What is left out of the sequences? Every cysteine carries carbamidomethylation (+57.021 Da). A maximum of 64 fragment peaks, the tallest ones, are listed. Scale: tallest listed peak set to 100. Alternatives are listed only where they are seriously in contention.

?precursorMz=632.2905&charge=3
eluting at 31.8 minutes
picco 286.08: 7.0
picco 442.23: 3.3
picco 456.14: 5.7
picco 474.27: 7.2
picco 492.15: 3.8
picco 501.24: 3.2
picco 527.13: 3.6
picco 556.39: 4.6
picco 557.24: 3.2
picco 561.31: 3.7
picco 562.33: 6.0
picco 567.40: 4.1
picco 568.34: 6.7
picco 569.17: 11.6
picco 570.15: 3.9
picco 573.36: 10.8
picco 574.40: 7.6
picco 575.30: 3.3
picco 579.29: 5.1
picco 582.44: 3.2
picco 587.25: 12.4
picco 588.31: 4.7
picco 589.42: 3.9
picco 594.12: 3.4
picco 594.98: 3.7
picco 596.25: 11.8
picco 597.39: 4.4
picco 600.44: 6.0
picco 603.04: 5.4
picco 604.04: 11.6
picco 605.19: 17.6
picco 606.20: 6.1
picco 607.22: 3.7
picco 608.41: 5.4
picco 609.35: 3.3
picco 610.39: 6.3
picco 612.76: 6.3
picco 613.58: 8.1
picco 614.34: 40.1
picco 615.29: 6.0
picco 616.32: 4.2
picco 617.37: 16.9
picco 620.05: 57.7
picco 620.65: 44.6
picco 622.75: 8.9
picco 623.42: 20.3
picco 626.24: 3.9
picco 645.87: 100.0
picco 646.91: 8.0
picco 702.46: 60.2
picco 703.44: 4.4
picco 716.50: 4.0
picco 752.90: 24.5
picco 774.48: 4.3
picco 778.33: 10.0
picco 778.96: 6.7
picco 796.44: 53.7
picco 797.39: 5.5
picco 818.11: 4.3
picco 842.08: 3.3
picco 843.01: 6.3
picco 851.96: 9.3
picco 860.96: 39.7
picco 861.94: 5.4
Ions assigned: {"b5+": 492.15, "y9++": 569.17, "b6-H2O+": 587.25, "b6-H2O+ 13C": 588.31, "b6+": 605.19, "b6+ 13C": 606.20, "y10++": 617.37, "y11++": 645.87, "y12++": 702.46, "y13++": 752.90, "y14++": 796.44, "y15-H2O++": 851.96, "y15++": 860.96}
Assignment: SSESTLGPQALELEHCH
Certainty: confident, 99%
Modified residues: only the fixed ones
Calculated monoisotopic mass: 1893.8527 Da
Precursor error: -1.6 ppm
Matched intensity: 46%
Bonds covered: 7 of 16
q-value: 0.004
Observed mass: 1893.850 Da
Cleavage: one end was not made by the enzyme

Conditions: Recorded for this sample: run type: standard; material: synthetic tryptic peptide pool. Note that the data were acquired on Orbitrap Fusion ETD with CID fragmentation. MS2 resolution: low (0.5 m/z tolerance). Material: synthetic peptides.